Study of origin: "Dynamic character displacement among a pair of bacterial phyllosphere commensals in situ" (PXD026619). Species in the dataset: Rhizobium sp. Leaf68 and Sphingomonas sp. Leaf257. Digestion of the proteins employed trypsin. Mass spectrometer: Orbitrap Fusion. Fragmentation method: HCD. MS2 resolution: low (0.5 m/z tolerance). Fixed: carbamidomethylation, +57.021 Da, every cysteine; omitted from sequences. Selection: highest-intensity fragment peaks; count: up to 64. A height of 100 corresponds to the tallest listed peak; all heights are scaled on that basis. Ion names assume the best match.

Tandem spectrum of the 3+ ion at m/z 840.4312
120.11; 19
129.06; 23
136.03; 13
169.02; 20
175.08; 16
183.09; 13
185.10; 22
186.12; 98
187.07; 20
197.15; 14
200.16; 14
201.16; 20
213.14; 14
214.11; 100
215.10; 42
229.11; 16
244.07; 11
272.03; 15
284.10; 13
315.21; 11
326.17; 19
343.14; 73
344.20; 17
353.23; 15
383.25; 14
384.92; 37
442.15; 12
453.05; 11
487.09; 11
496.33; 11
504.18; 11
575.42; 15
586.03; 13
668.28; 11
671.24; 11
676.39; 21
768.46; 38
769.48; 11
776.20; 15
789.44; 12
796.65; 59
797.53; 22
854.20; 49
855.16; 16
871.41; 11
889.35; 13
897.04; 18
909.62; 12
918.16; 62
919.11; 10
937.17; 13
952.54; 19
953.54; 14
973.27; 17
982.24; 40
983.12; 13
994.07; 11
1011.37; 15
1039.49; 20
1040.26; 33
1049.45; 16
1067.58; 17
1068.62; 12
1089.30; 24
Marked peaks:
y4 504.18
y5 575.42
y6 676.39
y7 789.44
y8 952.54
y9 1067.58
y15++ 796.65
y16++ 854.20
y17++ 889.35
y18++ 918.16
y20++ 982.24
y21++ 1039.49
y22++ 1089.30
b2 214.11
b3 343.14
b4 442.15
y1-H2O 129.06
y9-H2O 1049.45
b2-NH3 197.15
b3-NH3 326.17
b7-NH3 668.28
a2 186.12
a3 315.21
b20++ or y20-H2O++ 973.27
Y immonium 136.03
y9 iso1 1068.62
Sequence: NVEVDGAGAN(deam)GVIAALDYLTASNRK - 0.90
Formula: C107H175N31O39
Theoretical neutral mass: 2518.2663 Da
Bonds covered: 14 of 24
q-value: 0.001
Residues the ladder does not order: N1-V2, G6-A7, G11-L16, S22-K25